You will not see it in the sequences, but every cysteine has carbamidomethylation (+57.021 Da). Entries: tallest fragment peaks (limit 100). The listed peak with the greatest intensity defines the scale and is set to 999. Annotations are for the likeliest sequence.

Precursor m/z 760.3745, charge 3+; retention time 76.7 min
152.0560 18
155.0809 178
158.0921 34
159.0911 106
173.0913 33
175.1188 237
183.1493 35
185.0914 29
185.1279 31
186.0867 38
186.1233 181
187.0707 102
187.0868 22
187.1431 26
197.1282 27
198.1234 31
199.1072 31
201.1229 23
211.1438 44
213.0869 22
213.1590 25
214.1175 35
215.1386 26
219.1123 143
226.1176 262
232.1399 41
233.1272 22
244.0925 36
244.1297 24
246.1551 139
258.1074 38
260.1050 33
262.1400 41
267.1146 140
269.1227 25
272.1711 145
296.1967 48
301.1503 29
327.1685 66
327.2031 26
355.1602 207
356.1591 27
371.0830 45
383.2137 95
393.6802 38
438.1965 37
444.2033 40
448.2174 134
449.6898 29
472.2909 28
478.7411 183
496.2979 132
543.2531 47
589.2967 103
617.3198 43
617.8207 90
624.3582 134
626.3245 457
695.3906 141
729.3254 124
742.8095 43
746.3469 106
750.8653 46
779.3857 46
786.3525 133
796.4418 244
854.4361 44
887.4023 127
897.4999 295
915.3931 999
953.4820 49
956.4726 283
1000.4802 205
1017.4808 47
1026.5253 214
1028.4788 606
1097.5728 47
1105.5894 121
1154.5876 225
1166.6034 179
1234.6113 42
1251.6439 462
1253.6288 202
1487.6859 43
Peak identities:
- y1, 175.12
- y2, 246.16
- y3, 383.21
- y4, 496.30
- y5, 624.36
- y6, 695.39
- y7, 796.44
- y8, 897.50
- y9, 1026.53
- y10, 1097.57
- y11, 1154.59
- y12, 1251.64
- y12^2+, 626.32
- b4, 543.25
- b5, 729.33
- b6, 786.35
- b6^2+, 393.68
- b7, 915.39
- b8, 1028.48
- b18^2+, 1017.48
- y1-17, 158.09
- y12-17, 1234.61
- y12-18^2+, 617.32
- b2-17, 269.12
- b5-18^2+, 356.16
- b7-17^2+, 449.69
- a7, 887.40
- a8, 1000.48
- int. PG, 155.08
- int. TA, 173.09
- int. IP-28, 183.15
- int. GE, 187.07
- int. IP, 211.14
- int. PGA, 226.12
- int. QE, 258.11
- int. TAQ, 301.15
- int. PGAE, 355.16
- immonium W, 159.09
Ranking:
- ERQEWGEIPGAETTAQLHAR [0.98]
Modified residues: none; Formula: C97H151N31O33; Precursor mass error: -3.2 ppm; Intensity explained: 67%; Cleavages seen: 16 of 19; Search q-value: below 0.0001; From protein: Phosphoglycerate mutase family protein (SPO1970, Q5LS00); Residues: 128-147; Taxon: Ruegeria pomeroyi; Observed mass: 2278.102 Da; Residues whose order the peaks leave open: E1-E4

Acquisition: Species listed for the study: Alteromonas macleodii and Ruegeria pomeroyi DSS-3. The sample: strain: DSS-3; material: cells; medium: acetate. Protein cleavage by trypsin. Note that the instrument was Orbitrap Fusion.